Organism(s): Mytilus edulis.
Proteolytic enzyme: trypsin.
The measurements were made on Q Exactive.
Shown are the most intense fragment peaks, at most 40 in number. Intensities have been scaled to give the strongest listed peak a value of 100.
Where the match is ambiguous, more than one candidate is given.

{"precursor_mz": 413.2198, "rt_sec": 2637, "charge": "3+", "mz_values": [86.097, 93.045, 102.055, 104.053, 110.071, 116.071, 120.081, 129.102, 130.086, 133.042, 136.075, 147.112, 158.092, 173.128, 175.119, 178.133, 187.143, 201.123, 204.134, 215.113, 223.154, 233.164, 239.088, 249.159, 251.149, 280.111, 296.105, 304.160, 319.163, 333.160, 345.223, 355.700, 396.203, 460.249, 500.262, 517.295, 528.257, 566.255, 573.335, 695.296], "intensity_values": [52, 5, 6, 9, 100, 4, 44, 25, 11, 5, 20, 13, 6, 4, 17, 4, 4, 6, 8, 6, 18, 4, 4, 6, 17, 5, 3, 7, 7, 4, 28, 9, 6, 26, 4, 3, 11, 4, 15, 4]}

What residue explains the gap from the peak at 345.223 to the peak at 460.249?
Measured gap 115.026 versus residue mass 115.027: a match to aspartate (D).

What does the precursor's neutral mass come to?
The calculation (m/z − 1.00728) × 3 returns 1236.638 Da.

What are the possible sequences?
HLYNHLDIGR [0.99]

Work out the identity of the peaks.
110.071 -> immonium H; 86.097 -> immonium L/I; 345.223 -> y3; 460.249 -> y4; 136.075 -> immonium Y; 223.154 -> a2; 251.149 -> b2; 175.119 -> y1; 573.335 -> y5; 528.257 -> b4; 355.700 -> y6 2+; 396.203 -> b3-H2O; 215.113 -> y2-NH3; 158.092 -> y1-NH3; 333.160 -> b5 2+; 500.262 -> a4

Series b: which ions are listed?
b2, b4 and b5.